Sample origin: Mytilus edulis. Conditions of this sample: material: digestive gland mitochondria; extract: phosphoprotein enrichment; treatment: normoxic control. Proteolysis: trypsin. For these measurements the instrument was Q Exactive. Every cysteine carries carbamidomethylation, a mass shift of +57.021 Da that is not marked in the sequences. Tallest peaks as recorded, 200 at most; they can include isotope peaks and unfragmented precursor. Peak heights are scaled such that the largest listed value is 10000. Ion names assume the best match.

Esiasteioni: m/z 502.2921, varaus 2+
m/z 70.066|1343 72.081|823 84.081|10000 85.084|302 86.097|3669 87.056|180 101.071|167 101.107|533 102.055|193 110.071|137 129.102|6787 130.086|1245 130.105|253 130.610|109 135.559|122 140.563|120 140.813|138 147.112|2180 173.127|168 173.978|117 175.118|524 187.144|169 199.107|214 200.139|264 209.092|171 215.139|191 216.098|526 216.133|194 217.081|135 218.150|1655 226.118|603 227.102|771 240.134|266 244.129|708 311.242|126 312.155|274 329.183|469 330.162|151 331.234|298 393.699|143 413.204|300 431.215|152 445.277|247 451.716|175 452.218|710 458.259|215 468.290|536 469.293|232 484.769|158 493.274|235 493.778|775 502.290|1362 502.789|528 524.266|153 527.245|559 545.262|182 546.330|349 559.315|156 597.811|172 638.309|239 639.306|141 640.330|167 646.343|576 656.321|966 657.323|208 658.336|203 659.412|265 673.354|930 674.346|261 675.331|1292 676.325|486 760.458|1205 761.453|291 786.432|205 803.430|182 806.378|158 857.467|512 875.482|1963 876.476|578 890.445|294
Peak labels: imm. K-NH3 at 84.081 | imm. K-NH3 isotope at 85.084 | imm. L/I at 86.097 | imm. N at 87.056 | a1 at 101.107 | y1-H2O at 129.102 | y1-NH3 at 130.086 | y1-H2O isotope at 130.105 | y1 at 147.112 | y2-H2O at 200.139 | a2 at 216.133 | y2 at 218.150 | b2-H2O at 226.118 | b2-NH3 at 227.102 | b2 at 244.129 | int(LTN) at 329.183 | y3 at 331.234 | int(DTLT) at 431.215 | y4 at 445.277 | b4 at 458.259 | precursor-NH3²⁺ at 493.778 | precursor²⁺ at 502.290 | precursor²⁺ isotope at 502.789 | y5 at 546.330 | b5 at 559.315 | b6-NH3 at 656.321 | b6-NH3 isotope at 657.323 | y6 at 659.412 | b6 at 673.354 | y7 at 760.458 | b7 at 786.432 | b8 at 857.467 | y8 at 875.482
Putative peptide: KDTLTNIAK (prob. 99%)
Mods: none
Error: -1.3 ppm
Share of listed intensity explained: 73%
Taxon: Mytilus edulis